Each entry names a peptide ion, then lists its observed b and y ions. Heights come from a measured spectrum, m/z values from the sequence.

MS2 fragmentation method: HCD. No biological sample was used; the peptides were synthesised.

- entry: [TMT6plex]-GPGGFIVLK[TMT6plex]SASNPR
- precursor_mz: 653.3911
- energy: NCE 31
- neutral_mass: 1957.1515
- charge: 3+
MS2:
175.119 | 15 <y1>
272.172 | 31 <y2>
287.192 | 44 <b1>
386.215 | 4 <y3>
473.247 | 10 <y4>
494.790 | 12 <y7++>
498.287 | 15 <b4>
544.284 | 10 <y5>
551.333 | 25 <y8++>
600.867 | 31 <y9++>
631.316 | 35 <y6>
645.356 | 52 <b5>
657.409 | 17 <y10++>
664.429 | 67 <b9++>
707.945 | 23 <b10++>
730.943 | 8 <y11++>
743.463 | 25 <b11++>
758.440 | 40 <b6>
759.454 | 17 <y12++>
786.979 | 33 <b12++>
787.964 | 8 <y13++>
836.491 | 71 <y14++>
844.001 | 100 <b13++>
857.508 | 25 <b7>
892.527 | 23 <b14++>
970.592 | 8 <b8>
988.574 | 15 <y7>
1101.658 | 12 <y8>
1200.726 | 8 <y9>

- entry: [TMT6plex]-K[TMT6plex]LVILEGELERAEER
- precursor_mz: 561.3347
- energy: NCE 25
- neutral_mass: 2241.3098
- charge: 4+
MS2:
175.119 | 15 <y1>
294.218 | 5 <b1++>
304.162 | 43 <y2>
330.675 | 8 <y5++>
350.760 | 8 <b2++>
400.294 | 18 <b3++>
451.738 | 26 <y7++>
456.836 | 8 <b4++>
504.241 | 2 <y4>
513.378 | 6 <b5++>
544.770 | 20 <y9++>
577.899 | 24 <b6++>
580.366 | 5 <b11+++>
604.045 | 3 <b12+++>
606.410 | 4 <b7++>
609.291 | 3 <y10++>
647.059 | 100 <b13+++>
665.833 | 5 <y11++>
670.931 | 37 <b8++>
690.073 | 35 <b14+++>
722.376 | 14 <y12++>
727.473 | 4 <b9++>
771.910 | 5 <y13++>
791.995 | 4 <b10++>
828.452 | 4 <y14++>

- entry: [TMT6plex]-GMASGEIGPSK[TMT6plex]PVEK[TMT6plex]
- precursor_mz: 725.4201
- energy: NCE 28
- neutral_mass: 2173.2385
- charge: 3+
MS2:
287.192 | 6 <b1>
376.276 | 14 <y1>
418.232 | 9 <b2>
489.269 | 8 <b3>
505.318 | 7 <y2>
529.852 | 8 <y5++>
576.301 | 5 <b4>
621.895 | 26 <y7++>
650.405 | 36 <y8++>
701.440 | 69 <y4>
706.948 | 28 <y9++>
737.410 | 100 <b11++>
762.365 | 24 <b6>
799.980 | 10 <y11++>
835.471 | 9 <b13++>
843.496 | 11 <y12++>
875.449 | 13 <b7>
879.014 | 10 <y13++>
899.992 | 13 <b14++>
932.471 | 10 <b8>
944.534 | 6 <y14++>

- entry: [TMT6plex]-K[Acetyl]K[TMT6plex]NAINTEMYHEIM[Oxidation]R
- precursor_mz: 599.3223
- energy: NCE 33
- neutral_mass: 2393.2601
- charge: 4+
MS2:
175.119 | 11 <y1>
314.876 | 6 <b4+++>
351.174 | 22 <y5++>
352.571 | 2 <b5+++>
379.270 | 3 <b2++>
400.276 | 4 <b1>
424.268 | 6 <b7+++>
432.705 | 9 <y6++>
435.238 | 11 <y3>
436.292 | 6 <b3++>
471.810 | 21 <b4++>
498.225 | 6 <y7++>
528.352 | 28 <b5++>
564.281 | 22 <y4>
585.374 | 36 <b6++>
611.003 | 10 <b11+++>
635.898 | 21 <b7++>
654.017 | 15 <b12+++>
691.712 | 3 <b13+++>
700.419 | 100 <b8++>
701.340 | 15 <y5>
765.939 | 56 <b9++>
847.471 | 21 <b10++>
864.403 | 9 <y6>
995.444 | 5 <y7>

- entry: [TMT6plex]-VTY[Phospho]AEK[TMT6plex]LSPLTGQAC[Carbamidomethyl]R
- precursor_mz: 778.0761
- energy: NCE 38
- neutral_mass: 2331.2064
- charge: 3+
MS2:
175.119 | 77 <y1>
329.239 | 85 <b1>
335.150 | 11 <y2>
406.187 | 12 <y3>
430.286 | 26 <b2>
451.729 | 4 <y8++>
534.245 | 8 <y4>
591.267 | 30 <y5>
615.830 | 66 <b6++>
672.372 | 49 <b7++>
692.314 | 32 <y6>
715.888 | 48 <b8++>
730.416 | 46 <y11++>
744.353 | 15 <b4>
764.415 | 16 <b9++>
794.938 | 9 <y12++>
805.398 | 12 <y7>
820.957 | 23 <b10++>
830.456 | 12 <y13++>
871.481 | 5 <b11++>
873.396 | 24 <b5>
899.991 | 5 <b12++>
902.451 | 100 <y8>
951.971 | 5 <y14++>
964.021 | 10 <b13++>
989.483 | 62 <y9>
999.539 | 9 <b14++>
1002.495 | 33 <y15++>
1079.555 | 27 <b15++>
1102.567 | 30 <y10>
1230.654 | 5 <b6>

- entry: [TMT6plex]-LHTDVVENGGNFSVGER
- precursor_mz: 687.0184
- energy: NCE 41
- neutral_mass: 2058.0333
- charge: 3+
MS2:
175.119 | 14 <y1>
240.660 | 11 <b2++>
291.184 | 9 <b3++>
343.254 | 12 <b1>
348.698 | 100 <b4++>
361.183 | 6 <y3>
398.232 | 14 <b5++>
447.766 | 3 <b6++>
460.251 | 4 <y4>
480.313 | 11 <b2>
547.283 | 10 <y5>
581.361 | 3 <b3>
694.352 | 5 <y6>
696.388 | 31 <b4>
795.456 | 11 <b5>
808.395 | 3 <y7>
865.416 | 3 <y8>
894.525 | 2 <b6>
922.438 | 7 <y9>
1036.481 | 7 <y10>
1165.523 | 4 <y11>

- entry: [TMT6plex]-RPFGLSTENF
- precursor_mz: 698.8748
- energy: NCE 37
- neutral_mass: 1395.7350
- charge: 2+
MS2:
166.086 | 32 <y1>
280.129 | 23 <y2>
386.271 | 41 <b1>
400.753 | 13 <b5++>
444.269 | 24 <b6++>
494.793 | 31 <b7++>
559.314 | 100 <b8++>
616.335 | 59 <b9++>
630.393 | 5 <b3>
687.414 | 14 <b4>
800.498 | 17 <b5>
887.530 | 15 <b6>
988.578 | 17 <b7>
1011.478 | 5 <y9>
1117.620 | 42 <b8>
1231.663 | 11 <b9>

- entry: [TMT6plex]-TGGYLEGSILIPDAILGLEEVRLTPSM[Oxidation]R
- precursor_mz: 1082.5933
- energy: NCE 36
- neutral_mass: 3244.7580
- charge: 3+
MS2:
175.119 | 44 <y1>
331.218 | 33 <b1>
388.239 | 11 <b2>
445.261 | 22 <b3>
488.274 | 11 <y8++>
608.324 | 67 <b4>
721.408 | 56 <b5>
850.451 | 78 <b6>
850.972 | 44 <y15++>
907.472 | 22 <b7>
957.012 | 11 <y17++>
994.504 | 89 <b8>
1107.588 | 78 <b9>
1198.665 | 11 <y22++>
1220.672 | 100 <b10>
1263.704 | 11 <b22++>
1333.756 | 89 <b11>
1545.836 | 33 <b13>

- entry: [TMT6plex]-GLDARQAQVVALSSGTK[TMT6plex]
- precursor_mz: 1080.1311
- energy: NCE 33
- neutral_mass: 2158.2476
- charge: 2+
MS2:
287.192 | 4 <b1>
376.276 | 30 <y1>
400.276 | 4 <b2>
477.323 | 9 <y2>
515.303 | 29 <b3>
534.345 | 16 <y3>
584.835 | 3 <b9++>
586.340 | 4 <b4>
621.377 | 17 <y4>
634.370 | 4 <b10++>
669.888 | 9 <b11++>
708.409 | 28 <y5>
709.414 | 3 <y12++>
726.430 | 5 <b12++>
742.441 | 10 <b5>
769.946 | 2 <b13++>
787.465 | 3 <y13++>
821.493 | 13 <y6>
822.983 | 100 <y14++>
841.973 | 1 <b15++>
870.500 | 4 <b6>
880.497 | 3 <y15++>
892.530 | 23 <y7>
941.537 | 4 <b7>
991.599 | 14 <y8>
1069.595 | 5 <b8>
1090.667 | 7 <y9>
1168.664 | 6 <b9>
1218.725 | 4 <y10>
1267.732 | 6 <b10>
1289.763 | 5 <y11>
1338.769 | 8 <b11>
1417.821 | 5 <y12>
1451.853 | 7 <b12>
1538.885 | 4 <b13>
1573.922 | 1 <y13>
1625.917 | 3 <b14>
1644.959 | 9 <y14>
1682.939 | 2 <b15>
1783.986 | 3 <b16>

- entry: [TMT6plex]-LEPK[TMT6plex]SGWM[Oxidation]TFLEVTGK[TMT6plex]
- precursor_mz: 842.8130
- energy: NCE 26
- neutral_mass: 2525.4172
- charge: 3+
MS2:
433.297 | 35 <y2>
472.297 | 29 <b2>
534.345 | 60 <y3>
535.834 | 8 <b6++>
628.874 | 9 <b7++>
633.413 | 40 <y4>
702.391 | 26 <b8++>
752.915 | 23 <b9++>
762.456 | 57 <y5>
826.450 | 74 <b10++>
875.540 | 29 <y6>
882.992 | 80 <b11++>
947.513 | 100 <b12++>
997.047 | 95 <b13++>
1022.608 | 12 <y7>
1028.071 | 43 <y14++>
1047.571 | 47 <b14++>
1092.592 | 24 <y15++>
1123.656 | 17 <y8>

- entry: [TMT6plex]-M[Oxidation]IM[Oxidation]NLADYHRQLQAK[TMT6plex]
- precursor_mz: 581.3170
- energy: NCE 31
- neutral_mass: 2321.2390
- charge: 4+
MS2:
370.563 | 4 <y7+++>
376.276 | 7 <y1>
377.206 | 5 <b1>
424.917 | 9 <y8+++>
447.313 | 11 <y2>
463.260 | 5 <y9+++>
486.811 | 8 <y6++>
486.939 | 6 <y10+++>
490.290 | 16 <b2>
524.633 | 4 <y11+++>
555.341 | 26 <y7++>
562.648 | 1 <y12+++>
575.371 | 7 <y3>
583.299 | 2 <b12+++>
625.985 | 2 <b13+++>
636.872 | 29 <y8++>
694.386 | 65 <y9++>
729.904 | 100 <y10++>
751.368 | 36 <b4>
786.446 | 8 <y11++>
816.514 | 2 <y5>
843.468 | 10 <y12++>
864.452 | 3 <b5>
935.489 | 1 <b6>
1050.516 | 3 <b7>

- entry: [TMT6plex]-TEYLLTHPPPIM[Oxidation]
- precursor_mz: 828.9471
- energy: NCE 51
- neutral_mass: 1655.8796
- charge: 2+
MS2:
166.053 | 11 <y1>
279.137 | 6 <y2>
331.218 | 18 <b1>
376.190 | 9 <y3>
460.260 | 90 <b2>
473.243 | 13 <y4>
570.296 | 1 <y5>
623.324 | 100 <b3>
736.408 | 59 <b4>
849.492 | 16 <b5>
950.540 | 2 <b6>